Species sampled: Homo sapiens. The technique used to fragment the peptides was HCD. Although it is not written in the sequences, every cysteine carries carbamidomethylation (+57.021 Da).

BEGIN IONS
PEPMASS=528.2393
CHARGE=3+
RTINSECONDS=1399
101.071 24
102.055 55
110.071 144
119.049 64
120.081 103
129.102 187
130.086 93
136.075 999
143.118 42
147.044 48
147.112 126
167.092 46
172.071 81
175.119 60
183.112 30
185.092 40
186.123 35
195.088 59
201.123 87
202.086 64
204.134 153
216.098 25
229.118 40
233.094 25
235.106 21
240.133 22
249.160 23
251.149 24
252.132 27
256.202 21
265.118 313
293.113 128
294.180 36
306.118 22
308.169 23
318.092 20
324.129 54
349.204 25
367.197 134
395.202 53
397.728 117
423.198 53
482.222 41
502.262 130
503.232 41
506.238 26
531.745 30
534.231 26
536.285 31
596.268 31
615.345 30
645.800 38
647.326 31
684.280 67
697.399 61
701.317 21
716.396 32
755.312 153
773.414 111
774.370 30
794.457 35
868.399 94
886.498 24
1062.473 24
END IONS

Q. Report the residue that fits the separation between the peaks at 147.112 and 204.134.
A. The gap comes to 57.022. The residue that fits is glycine (G), residue mass 57.021.

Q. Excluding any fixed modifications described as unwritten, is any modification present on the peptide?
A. None to report.

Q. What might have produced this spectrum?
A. YEVEGHLASDDYGK
ID confidence: 0.99

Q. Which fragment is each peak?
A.
- 102.055: Imm-E
- 110.071: Imm-H
- 129.102: y1-H2O
- 130.086: y1-NH3
- 136.075: Imm-Y
- 147.112: y1
- 167.092: int GH-CO
- 186.123: y2-H2O
- 195.088: int GH
- 201.123: int EV-CO
- 204.134: y2
- 229.118: int EV
- 251.149: int HL
- 265.118: a2
- 293.113: b2
- 306.118: int EGH-H2O
- 308.169: int GHL
- 318.092: int SDD
- 324.129: int EGH
- 367.197: y3
- 423.198: int VEGH
- 482.222: y4
- 503.232: y9 2+
- 531.745: y10 2+
- 596.268: y11 2+
- 645.800: y12 2+
- 684.280: y6
- 701.317: y13-H2O 2+
- 755.312: y7
- 868.399: y8
- 1062.473: y10